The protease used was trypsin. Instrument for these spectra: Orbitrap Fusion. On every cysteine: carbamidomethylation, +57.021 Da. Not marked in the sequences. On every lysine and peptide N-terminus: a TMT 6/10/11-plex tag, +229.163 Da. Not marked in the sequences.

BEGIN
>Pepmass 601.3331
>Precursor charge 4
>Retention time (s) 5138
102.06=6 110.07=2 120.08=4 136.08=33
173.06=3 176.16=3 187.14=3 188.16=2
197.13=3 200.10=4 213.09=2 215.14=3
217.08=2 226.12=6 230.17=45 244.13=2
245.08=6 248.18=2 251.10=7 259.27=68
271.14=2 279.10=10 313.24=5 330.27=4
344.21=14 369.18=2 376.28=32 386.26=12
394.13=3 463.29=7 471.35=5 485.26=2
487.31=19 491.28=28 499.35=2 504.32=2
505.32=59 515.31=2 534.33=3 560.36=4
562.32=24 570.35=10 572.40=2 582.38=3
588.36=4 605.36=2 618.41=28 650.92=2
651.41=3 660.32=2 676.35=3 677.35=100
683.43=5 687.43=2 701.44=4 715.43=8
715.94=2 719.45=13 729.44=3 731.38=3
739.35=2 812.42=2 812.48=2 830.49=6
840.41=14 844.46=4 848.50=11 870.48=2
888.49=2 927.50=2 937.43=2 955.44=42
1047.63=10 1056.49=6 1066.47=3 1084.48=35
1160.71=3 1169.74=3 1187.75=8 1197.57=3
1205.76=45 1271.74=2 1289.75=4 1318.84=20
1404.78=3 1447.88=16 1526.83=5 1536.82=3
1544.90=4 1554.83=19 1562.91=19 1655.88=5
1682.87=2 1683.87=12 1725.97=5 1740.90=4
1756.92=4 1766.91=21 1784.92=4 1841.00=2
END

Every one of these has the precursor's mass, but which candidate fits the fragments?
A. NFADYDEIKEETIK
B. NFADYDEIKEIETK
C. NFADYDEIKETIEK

C, that is, NFADYDEIKETIEK.

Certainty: secure
Peak annotations: imm(E) = 102.06, imm(F) = 120.08, imm(Y) = 136.08, int TI-CO = 187.14, int TI-H2O = 197.13, int TI = 215.14, int DE-CO = 217.08, intact tag = 230.17, int DE = 245.08, int DY-CO = 251.10, int DY = 279.10, b1 = 344.21, y1 = 376.28, int DYD = 394.13, a2 = 463.29, int IK = 471.35, y2-H2O = 487.31, b2 = 491.28, y2 = 505.32, a3 = 534.33, b3 = 562.32, int KET-H2O = 570.35, int KET = 588.36, y3 = 618.41, y7-H2O++ = 650.92, y7-NH3++ = 651.41, b4-NH3 = 660.32, b4 = 677.35, y4-H2O = 701.44, y4 = 719.45, int EIKE = 729.44, a5 = 812.42, y5-H2O = 830.49, b5 = 840.41, y5 = 848.50, b6-H2O = 937.43, b6 = 955.44, a7 = 1056.49, b7-H2O = 1066.47, b7 = 1084.48, y6-H2O = 1187.75, b8 = 1197.57, y6 = 1205.76, y7 = 1318.84, y8 = 1447.88, a9 = 1526.83, b9-H2O = 1536.82, y9-H2O = 1544.90, b9 = 1554.83, y9 = 1562.91, a10 = 1655.88, b10 = 1683.87, y10 = 1725.97, a11 = 1756.92, b11-H2O = 1766.91, b11 = 1784.92, y11 = 1841.00